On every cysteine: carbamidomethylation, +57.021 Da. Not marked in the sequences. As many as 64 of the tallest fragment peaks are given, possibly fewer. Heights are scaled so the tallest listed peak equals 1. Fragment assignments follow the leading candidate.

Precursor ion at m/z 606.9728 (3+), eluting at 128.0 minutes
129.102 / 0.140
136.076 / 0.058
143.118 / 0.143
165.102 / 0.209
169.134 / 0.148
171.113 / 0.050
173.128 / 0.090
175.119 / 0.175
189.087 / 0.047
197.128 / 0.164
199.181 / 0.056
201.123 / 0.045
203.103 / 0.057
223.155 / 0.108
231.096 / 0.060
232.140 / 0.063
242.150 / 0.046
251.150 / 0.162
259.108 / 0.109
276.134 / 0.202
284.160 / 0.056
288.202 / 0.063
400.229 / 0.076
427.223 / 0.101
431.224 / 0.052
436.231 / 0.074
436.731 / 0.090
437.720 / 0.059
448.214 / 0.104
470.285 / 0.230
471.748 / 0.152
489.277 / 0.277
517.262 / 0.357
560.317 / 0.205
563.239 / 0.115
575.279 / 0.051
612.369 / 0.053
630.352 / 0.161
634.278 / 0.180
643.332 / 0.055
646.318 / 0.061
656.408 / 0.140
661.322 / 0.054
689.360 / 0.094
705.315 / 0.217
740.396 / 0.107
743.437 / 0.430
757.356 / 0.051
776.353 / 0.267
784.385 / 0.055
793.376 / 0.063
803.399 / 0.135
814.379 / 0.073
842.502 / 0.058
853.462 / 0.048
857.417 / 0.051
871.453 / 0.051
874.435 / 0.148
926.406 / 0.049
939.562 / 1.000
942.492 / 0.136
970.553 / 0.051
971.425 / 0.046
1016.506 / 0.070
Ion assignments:
- y1 +R, 175.119
- y5, 489.277
- y6 +A, 560.317
- y7 +E, 689.360
- y8 +N, 803.399
- b6, 612.369
- b8 +M[Oxidation]D, 874.435
- b8^2+, 437.720
- b10 +AA, 1016.506
- b17-NH3^2+, 814.379
Ranked matches:
1. KLAGELM[Oxidation]DAANEAGSAVR (prob. 90%)
Modifications: oxidation on M7
Mass error: +1.3 ppm
Share of listed intensity explained: 16%
Backbone bonds with an ion: 7 of 17
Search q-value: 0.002
Precursor neutral mass: 1817.897 Da
Cleavage: one end was not made by the enzyme
Residues whose order the peaks leave open: K1-L6, M7-D8, G14-V17

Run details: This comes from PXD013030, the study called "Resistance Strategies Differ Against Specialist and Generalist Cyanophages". The sample: organism: Synechococcus; treatment: cyanophage infection. Protease: trypsin. Mass spectrometer Q Exactive, fragmentation HCD.